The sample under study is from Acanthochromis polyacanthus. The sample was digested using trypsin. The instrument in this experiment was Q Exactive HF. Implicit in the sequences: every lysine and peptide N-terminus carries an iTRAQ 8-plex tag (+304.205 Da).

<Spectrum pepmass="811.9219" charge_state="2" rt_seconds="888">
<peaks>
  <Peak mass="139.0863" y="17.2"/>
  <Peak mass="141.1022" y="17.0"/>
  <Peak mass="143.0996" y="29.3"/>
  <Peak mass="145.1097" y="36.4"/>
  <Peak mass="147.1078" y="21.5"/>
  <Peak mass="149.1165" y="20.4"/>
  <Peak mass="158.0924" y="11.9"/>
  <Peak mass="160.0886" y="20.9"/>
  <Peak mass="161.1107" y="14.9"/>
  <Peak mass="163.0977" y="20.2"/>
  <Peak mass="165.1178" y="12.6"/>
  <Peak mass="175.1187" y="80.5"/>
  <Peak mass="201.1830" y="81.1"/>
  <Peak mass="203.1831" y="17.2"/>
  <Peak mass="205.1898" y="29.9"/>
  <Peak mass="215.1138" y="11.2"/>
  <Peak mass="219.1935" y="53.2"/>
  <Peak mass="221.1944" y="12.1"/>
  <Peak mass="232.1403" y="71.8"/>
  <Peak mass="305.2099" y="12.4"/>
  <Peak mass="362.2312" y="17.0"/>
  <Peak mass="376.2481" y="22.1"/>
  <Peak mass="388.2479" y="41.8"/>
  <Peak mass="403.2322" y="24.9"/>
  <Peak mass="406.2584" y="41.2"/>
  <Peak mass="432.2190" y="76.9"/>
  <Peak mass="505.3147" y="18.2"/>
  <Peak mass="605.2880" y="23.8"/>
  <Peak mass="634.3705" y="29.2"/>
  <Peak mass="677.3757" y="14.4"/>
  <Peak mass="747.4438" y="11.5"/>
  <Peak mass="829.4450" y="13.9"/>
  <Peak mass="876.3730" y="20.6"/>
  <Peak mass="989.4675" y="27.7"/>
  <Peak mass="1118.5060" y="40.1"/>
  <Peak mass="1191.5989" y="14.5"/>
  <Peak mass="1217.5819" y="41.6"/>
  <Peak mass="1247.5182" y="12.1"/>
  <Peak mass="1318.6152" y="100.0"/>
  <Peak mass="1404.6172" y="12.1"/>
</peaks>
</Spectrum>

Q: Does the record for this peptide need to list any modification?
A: No modification to report.

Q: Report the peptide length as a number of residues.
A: The peptide has 12 residues.

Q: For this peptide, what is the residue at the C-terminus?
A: R, arginine.

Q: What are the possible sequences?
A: TVEINNTDAEGR
Estimated confidence: 90%

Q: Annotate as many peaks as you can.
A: 158.0924 y1-17, 175.1187 y1, 215.1138 y2-17, 232.1403 y2, 305.2099 intact tag, 406.2584 b1, 432.2190 y4, 634.3705 b3, 747.4438 b4, 876.3730 y8, 989.4675 y9, 1118.5060 y10, 1191.5989 b8, 1217.5819 y11